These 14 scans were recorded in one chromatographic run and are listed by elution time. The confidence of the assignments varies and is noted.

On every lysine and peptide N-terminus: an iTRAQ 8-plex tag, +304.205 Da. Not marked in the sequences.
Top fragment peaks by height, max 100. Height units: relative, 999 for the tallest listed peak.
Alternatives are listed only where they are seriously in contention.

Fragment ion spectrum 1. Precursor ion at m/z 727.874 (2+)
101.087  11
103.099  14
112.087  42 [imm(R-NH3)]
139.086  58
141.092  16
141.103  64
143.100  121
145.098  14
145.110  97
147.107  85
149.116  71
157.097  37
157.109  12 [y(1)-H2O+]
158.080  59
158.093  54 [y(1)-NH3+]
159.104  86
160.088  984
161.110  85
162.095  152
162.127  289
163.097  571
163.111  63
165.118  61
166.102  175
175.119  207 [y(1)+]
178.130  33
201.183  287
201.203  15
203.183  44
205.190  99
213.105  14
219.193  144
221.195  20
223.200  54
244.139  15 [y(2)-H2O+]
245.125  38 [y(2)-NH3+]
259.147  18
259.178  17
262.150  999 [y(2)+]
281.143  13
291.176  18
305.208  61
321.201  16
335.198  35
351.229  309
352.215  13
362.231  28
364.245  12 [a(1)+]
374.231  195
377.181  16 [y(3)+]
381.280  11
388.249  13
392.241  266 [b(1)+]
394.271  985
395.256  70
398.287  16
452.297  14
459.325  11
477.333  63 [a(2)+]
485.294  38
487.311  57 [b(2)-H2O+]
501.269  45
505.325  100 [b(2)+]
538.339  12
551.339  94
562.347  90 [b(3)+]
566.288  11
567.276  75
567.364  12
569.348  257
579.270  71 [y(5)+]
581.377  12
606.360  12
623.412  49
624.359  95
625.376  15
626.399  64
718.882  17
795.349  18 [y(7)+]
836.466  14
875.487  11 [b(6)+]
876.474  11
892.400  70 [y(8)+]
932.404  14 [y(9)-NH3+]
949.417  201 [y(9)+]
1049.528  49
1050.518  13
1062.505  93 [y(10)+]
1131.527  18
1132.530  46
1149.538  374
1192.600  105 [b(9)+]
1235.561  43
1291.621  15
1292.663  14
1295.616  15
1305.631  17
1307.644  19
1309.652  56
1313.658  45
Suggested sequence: SIGPSETTDSR at M+1 (0.99)
Formula: C52[13C]7H100N17[15N]O24
Protein's organism: Acanthochromis polyacanthus
Order not fixed by the main ion series: S5-E6

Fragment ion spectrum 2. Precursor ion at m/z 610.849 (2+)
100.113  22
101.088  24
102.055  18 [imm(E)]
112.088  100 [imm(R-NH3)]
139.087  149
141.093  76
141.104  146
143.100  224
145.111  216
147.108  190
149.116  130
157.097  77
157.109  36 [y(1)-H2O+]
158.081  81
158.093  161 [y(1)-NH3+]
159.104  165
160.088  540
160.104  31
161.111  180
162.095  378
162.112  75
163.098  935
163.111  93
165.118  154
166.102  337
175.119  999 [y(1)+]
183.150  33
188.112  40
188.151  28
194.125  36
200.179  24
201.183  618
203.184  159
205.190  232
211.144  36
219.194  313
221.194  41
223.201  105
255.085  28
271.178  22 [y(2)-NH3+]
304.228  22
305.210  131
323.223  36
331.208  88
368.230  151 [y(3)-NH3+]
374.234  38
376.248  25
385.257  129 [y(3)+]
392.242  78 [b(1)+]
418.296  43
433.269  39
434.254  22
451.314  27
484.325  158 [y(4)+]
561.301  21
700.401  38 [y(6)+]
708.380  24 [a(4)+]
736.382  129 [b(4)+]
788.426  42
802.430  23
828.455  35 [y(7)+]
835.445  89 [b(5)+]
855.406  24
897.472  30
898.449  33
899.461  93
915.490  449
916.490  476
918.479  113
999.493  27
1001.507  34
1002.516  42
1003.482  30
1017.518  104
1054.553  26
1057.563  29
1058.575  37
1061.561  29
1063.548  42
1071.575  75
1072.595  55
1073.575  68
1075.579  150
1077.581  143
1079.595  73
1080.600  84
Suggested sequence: SQSEVPLR at M+1 (0.98)
Formula: C45[13C]7H90N15[15N]O17
Order not fixed by the main ion series: S3-E4, P6-L7

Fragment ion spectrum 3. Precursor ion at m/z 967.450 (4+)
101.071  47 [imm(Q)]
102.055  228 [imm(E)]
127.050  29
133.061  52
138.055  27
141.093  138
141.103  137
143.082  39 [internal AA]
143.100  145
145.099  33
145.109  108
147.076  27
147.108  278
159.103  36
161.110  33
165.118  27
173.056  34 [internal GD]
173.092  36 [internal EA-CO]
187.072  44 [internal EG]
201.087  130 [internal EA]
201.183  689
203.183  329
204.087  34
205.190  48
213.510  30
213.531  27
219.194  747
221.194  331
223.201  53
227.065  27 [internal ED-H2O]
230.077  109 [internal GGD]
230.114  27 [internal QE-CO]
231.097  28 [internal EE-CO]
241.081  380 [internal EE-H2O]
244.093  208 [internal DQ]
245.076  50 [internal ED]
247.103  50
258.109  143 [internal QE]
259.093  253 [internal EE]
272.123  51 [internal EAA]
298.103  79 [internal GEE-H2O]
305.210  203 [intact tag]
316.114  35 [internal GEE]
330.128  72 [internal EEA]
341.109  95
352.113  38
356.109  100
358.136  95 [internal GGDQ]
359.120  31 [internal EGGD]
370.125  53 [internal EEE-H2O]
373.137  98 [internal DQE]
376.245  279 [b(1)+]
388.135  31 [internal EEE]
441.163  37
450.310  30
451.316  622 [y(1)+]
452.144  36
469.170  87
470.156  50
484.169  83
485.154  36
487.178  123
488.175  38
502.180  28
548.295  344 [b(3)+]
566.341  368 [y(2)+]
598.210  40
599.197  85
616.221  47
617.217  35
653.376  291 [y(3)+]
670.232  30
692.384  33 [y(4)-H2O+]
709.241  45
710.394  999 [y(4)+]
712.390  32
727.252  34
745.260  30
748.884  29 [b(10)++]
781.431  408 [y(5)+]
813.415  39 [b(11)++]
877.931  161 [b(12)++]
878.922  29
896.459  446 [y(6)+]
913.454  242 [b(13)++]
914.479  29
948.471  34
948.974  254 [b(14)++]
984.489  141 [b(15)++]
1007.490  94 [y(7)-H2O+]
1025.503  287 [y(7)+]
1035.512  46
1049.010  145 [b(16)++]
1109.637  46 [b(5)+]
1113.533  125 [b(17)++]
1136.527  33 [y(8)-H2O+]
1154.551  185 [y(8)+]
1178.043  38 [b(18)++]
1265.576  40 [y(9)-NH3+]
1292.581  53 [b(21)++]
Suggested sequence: AGDKEGSGGEEEAAAEEEGGDQEEDAGSDK at M+1 (0.98)
Formula: C134[13C]21H245N42[15N]3O69
Protein's organism: Acanthochromis polyacanthus
Order not fixed by the main ion series: G2-D3, K4-E5, G6-E10, G19-D21

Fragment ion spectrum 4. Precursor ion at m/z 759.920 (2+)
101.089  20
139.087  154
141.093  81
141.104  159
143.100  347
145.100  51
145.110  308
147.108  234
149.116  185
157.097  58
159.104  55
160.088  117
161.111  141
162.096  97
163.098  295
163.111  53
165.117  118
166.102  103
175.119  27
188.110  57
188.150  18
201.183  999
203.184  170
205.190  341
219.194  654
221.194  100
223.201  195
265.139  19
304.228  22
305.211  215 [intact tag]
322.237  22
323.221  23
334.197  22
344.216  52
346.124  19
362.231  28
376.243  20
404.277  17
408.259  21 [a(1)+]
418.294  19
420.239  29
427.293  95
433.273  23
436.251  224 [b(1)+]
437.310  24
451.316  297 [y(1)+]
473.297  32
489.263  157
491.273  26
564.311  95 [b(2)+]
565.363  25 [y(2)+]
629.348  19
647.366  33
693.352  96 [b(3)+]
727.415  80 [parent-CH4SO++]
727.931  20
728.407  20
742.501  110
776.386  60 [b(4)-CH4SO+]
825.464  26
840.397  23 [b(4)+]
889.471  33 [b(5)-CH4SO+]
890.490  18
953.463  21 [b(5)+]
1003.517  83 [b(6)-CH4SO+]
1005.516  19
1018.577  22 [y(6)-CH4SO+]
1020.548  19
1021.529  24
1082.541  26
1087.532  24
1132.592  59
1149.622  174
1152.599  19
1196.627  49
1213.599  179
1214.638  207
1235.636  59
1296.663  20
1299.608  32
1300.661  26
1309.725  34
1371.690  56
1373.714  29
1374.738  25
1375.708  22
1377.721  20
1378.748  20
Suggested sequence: MQEM[+15.9949]LNK at M+1 (0.80)

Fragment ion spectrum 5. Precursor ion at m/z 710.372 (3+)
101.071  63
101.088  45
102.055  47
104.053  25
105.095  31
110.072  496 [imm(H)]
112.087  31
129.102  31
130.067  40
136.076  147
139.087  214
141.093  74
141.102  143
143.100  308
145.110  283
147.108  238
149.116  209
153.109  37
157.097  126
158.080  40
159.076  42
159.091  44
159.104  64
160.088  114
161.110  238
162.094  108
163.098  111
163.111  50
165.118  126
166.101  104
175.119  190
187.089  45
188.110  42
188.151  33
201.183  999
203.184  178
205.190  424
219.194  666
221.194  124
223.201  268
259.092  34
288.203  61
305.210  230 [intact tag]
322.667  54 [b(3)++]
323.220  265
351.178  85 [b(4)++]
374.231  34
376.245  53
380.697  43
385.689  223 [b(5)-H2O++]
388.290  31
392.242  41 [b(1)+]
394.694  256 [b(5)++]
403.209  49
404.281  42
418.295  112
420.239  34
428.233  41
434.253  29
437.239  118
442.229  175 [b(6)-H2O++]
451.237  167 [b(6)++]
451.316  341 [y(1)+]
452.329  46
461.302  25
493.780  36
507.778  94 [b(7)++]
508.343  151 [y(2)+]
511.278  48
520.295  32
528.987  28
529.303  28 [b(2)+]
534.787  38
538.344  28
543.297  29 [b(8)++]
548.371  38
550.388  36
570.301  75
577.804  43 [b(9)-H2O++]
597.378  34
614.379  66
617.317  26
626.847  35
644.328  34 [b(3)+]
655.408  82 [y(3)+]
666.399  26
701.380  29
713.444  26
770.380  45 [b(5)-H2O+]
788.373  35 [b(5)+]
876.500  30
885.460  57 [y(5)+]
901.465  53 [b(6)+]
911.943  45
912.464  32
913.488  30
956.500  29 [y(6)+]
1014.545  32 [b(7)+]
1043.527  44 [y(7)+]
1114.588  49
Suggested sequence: SHDGSLLASADDFGK at M+1 (0.99)
Formula: C78[13C]14H146N24[15N]2O31
Order not fixed by the main ion series: none

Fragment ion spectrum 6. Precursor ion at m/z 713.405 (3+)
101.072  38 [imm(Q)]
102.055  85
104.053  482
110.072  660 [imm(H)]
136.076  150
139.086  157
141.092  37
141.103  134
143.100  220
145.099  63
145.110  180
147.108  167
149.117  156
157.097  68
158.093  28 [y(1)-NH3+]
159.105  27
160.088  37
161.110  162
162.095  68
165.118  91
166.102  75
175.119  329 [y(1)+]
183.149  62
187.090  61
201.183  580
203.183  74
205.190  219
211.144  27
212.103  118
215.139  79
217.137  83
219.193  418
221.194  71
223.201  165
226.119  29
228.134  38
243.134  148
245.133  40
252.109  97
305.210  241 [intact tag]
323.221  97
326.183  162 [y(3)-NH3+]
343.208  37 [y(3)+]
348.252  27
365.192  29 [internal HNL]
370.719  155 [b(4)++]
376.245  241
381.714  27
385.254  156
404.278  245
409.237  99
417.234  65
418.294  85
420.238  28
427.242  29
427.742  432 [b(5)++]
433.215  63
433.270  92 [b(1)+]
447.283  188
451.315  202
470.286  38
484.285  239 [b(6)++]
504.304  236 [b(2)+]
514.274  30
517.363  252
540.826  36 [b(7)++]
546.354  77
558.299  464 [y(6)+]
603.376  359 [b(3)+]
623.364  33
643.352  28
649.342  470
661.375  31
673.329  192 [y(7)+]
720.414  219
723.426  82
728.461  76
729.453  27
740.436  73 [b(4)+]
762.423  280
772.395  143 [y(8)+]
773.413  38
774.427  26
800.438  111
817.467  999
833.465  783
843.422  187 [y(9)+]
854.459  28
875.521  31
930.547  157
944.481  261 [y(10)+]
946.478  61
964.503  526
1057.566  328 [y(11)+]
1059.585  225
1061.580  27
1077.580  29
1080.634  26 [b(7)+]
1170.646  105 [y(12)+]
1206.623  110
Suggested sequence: QAVHNLILTAVDGGTPAR at M+1 (0.99)
Formula: C86[13C]7H157N28[15N]O28
Order not fixed by the main ion series: G13-T15, P16-A17

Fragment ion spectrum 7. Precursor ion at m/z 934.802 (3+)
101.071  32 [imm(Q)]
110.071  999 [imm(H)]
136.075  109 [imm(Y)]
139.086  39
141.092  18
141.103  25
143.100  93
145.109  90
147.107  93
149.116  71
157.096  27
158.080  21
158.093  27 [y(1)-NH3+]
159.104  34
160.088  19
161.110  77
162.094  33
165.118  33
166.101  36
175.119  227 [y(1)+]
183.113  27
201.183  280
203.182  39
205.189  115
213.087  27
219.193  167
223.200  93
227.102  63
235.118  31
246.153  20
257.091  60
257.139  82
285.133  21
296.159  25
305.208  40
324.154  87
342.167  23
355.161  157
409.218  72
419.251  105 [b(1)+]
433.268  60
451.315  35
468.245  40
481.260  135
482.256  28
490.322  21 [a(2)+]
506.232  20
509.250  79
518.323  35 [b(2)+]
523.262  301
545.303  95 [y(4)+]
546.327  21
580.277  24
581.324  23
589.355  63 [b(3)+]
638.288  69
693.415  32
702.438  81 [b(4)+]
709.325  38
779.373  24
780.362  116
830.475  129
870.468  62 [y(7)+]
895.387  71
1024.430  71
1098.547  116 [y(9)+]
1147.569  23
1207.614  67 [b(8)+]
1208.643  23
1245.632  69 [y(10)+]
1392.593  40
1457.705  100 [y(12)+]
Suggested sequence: NVALYNNNHPDFPMPIDQLER at M+1 (0.70) or NVALYNN[+0.9840]NHPDFPMPIDQLER (0.10) or NVALYNNN[+0.9840]HPDFPMPIDQLER (0.10) or NVALYN[+0.9840]NNHPDFPMPIDQLER (0.05)
Protein's organism: Acanthochromis polyacanthus

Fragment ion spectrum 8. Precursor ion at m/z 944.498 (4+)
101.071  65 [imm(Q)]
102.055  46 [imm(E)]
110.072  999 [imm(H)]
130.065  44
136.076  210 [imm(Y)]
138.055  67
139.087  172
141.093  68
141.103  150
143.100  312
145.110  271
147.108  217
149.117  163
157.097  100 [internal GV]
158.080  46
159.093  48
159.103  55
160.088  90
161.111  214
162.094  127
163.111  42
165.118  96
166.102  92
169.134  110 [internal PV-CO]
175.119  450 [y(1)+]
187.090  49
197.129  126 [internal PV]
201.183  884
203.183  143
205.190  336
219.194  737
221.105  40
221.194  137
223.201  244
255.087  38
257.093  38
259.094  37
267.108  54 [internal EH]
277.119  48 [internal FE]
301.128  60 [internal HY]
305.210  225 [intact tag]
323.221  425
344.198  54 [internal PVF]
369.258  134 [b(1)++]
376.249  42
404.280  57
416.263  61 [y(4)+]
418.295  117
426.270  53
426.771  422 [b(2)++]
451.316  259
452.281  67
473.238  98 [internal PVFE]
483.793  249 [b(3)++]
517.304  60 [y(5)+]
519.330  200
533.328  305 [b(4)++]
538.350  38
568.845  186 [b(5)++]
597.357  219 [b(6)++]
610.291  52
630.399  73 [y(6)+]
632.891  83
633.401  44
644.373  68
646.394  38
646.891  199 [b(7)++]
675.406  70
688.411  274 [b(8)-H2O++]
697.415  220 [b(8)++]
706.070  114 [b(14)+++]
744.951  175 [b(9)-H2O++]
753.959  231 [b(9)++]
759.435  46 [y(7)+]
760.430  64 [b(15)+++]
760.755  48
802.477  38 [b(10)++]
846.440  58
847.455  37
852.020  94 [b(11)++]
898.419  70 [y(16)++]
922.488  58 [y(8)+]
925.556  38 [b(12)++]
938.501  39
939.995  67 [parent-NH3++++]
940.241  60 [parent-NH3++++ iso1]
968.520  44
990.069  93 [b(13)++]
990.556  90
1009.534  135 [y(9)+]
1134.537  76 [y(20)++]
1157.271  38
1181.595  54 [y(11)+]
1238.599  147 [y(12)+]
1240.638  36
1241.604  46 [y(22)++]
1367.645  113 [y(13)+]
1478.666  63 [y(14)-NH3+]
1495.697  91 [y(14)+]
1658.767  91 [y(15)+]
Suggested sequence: KDNVAGVTLPVFEHYQEGGDSYELTGLAR at M+1 (0.99)
Formula: C154[13C]14H261N43[15N]2O53
Order not fixed by the main ion series: G19-D20, G26-A28

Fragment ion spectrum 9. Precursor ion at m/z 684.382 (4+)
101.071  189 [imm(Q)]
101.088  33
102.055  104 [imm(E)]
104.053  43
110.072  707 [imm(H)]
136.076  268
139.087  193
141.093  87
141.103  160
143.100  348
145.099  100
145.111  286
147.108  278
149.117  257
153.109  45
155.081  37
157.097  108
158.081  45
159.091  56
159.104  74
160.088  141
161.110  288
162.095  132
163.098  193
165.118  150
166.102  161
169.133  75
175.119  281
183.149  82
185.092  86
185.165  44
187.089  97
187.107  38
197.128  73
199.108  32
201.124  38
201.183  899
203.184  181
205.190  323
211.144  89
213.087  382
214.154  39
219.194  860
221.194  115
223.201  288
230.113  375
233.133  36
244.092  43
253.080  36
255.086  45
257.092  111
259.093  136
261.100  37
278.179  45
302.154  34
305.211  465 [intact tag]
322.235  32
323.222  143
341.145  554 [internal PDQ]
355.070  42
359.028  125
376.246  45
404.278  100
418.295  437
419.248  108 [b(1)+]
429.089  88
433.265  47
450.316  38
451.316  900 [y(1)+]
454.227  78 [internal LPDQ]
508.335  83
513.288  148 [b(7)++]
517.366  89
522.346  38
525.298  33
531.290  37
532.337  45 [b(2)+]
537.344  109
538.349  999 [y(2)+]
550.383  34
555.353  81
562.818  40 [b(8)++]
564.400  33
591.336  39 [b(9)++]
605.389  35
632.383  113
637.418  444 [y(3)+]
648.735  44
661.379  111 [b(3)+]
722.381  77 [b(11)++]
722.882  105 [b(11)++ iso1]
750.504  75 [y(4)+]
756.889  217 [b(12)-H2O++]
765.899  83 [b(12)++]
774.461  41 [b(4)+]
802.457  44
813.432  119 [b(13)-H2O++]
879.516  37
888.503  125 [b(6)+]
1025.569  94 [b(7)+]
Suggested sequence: NLELGGHVGFDSLPDQLVSK at M+1 (0.98)
Formula: C108[13C]14H197N31[15N]2O37
Order not fixed by the main ion series: F10-D11, L13-Q16

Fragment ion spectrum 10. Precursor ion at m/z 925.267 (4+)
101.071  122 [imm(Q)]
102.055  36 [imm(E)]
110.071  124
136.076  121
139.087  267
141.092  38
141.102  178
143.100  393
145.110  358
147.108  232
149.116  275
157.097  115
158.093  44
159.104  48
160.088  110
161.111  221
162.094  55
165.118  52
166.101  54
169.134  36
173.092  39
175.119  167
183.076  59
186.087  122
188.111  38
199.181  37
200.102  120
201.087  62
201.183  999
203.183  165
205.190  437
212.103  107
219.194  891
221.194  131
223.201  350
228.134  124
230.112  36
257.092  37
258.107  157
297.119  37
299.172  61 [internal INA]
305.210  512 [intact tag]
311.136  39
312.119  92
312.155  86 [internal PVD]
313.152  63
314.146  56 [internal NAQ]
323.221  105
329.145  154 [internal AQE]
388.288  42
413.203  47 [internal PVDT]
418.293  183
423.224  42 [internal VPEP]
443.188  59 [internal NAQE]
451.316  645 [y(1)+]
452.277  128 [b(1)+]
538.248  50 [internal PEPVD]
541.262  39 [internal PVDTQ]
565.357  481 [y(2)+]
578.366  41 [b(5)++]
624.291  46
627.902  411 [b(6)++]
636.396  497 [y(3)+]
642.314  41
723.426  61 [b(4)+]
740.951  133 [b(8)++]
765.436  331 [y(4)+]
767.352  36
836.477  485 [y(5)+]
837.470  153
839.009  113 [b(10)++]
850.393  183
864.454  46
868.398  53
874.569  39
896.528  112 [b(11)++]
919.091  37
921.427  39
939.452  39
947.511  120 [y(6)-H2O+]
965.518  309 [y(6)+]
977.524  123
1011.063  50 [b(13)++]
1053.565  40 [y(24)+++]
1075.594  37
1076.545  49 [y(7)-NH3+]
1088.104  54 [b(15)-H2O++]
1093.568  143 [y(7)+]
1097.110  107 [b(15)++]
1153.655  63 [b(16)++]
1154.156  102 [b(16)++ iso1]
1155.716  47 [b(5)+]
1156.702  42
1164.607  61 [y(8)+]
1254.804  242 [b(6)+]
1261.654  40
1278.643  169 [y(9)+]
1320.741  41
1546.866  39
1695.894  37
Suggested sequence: FSALKVPEPVDTQTALINAQEAEANK at M+1 (0.95)
Formula: C143[13C]21H270N41[15N]3O51
Protein's organism: Acanthochromis polyacanthus
Order not fixed by the main ion series: A3-L4, P7-E8, P9-V10, T12-Q13, T14-A15

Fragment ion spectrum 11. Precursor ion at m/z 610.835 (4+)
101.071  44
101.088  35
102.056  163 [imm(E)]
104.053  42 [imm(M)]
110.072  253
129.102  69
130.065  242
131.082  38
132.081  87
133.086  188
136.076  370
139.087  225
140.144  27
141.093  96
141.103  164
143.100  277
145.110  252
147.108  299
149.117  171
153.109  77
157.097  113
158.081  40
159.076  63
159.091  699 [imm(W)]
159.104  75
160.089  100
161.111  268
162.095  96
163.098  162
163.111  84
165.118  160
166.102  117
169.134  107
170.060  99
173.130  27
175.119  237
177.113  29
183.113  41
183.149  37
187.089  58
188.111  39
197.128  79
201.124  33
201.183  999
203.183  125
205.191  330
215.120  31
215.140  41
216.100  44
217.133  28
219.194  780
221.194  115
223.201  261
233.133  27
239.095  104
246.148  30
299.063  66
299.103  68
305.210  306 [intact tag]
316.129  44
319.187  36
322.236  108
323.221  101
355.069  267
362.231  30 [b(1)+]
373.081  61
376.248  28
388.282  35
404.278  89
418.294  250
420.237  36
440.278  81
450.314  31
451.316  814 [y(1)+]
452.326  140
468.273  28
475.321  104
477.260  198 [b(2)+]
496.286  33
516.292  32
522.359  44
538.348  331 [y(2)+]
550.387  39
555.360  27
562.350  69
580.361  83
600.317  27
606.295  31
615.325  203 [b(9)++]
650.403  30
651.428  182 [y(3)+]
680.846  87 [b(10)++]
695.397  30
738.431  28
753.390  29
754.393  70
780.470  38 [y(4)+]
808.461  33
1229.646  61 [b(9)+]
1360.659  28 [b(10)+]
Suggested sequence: GDARPAEIDMIWELSK at M+1 (0.99)
Formula: C94[13C]14H175N27[15N]2O32S
Protein's organism: Acanthochromis polyacanthus
Order not fixed by the main ion series: A3-D9, I11-W12

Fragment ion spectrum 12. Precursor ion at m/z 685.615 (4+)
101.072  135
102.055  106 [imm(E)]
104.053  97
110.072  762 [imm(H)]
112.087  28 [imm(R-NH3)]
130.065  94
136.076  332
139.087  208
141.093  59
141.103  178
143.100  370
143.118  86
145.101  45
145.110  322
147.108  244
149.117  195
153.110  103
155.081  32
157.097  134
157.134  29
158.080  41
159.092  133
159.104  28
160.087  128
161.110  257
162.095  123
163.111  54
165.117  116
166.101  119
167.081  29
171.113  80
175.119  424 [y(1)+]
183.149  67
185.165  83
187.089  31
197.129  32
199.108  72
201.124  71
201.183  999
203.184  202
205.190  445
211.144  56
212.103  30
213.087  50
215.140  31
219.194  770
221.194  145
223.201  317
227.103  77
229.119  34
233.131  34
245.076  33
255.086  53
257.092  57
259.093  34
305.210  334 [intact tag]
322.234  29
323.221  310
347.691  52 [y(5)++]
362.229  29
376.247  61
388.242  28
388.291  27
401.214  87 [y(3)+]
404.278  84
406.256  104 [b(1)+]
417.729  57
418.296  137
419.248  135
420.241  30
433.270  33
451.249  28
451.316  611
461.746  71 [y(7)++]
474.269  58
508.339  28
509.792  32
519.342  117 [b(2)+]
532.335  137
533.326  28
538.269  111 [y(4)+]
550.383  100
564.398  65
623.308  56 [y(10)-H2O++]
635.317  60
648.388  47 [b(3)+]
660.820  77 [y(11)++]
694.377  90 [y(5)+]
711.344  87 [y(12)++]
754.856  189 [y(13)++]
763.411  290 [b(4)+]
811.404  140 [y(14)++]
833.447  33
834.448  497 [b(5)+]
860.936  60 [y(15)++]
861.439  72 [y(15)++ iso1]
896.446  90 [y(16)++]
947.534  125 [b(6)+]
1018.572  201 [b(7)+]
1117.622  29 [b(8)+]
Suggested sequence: TIEDAIAVLSTGPEDLDRHPER at M+1 (0.99)
Formula: C110[13C]7H192N33[15N]O41
Order not fixed by the main ion series: G12-D15, L16-D17, P20-E21

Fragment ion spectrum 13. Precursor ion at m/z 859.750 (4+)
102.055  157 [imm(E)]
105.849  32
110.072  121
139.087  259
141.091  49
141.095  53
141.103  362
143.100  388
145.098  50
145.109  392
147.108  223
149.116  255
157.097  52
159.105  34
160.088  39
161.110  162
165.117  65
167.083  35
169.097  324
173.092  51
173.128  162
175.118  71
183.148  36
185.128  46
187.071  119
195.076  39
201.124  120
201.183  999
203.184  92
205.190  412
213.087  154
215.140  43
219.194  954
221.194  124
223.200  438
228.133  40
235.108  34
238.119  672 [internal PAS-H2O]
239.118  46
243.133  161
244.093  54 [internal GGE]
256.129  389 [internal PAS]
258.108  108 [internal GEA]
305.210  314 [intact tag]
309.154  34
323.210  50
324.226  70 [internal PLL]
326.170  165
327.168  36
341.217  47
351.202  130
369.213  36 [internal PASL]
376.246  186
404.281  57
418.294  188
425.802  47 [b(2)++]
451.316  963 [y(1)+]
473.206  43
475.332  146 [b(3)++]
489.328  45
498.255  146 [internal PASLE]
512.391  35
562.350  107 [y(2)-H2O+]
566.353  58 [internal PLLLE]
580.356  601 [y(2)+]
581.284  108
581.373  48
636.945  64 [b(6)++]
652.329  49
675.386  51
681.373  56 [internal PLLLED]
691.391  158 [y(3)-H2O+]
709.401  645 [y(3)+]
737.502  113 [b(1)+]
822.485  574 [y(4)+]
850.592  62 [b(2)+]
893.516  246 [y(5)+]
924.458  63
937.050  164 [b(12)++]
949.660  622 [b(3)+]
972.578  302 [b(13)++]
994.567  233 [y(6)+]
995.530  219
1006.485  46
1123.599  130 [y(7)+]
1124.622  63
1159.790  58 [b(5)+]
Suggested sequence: KLVPLLLEDGGEAPASLETALEEK at M+1 (0.99)
Formula: C133[13C]21H260N35[15N]3O48
Protein's organism: Acanthochromis polyacanthus
Order not fixed by the main ion series: P4-L5, L7-E12, P14-L17

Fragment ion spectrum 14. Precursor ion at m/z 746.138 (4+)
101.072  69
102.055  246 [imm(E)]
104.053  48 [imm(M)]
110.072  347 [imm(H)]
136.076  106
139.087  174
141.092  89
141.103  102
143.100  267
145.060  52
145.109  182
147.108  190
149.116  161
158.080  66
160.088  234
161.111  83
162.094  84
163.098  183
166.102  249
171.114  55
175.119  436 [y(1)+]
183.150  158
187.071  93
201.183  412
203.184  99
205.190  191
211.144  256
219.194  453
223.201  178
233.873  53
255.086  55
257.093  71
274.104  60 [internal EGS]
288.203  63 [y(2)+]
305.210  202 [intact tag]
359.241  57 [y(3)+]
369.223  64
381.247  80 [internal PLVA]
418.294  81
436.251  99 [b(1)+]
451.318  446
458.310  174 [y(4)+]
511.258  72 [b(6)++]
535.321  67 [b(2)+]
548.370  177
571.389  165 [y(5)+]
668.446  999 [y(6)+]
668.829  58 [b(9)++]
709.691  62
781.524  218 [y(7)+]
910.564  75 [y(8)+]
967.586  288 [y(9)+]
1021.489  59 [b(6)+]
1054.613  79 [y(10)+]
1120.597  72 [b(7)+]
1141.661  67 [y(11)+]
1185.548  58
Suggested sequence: MVFSHDVSEFGLEGSSGELPLVAIR at M+1 (0.99)
Formula: C126[13C]7H210N33[15N]O41S
Protein's organism: Acanthochromis polyacanthus
Order not fixed by the main ion series: F3-D6, S8-E9, F10-G14

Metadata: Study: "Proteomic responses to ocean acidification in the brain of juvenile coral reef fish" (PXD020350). The material is from Acanthochromis polyacanthus. Recorded for this sample: material: whole brain; time: juvenile, 5 weeks old; extract: protein, tryptic peptides, SCX fractionated; mixed channels: control and elevated CO2 (short-term, long-term, inter-generational) for sensitive and tolerant parental phenotypes. Proteins were cut into peptides with trypsin. The peptides were measured on Q Exactive HF.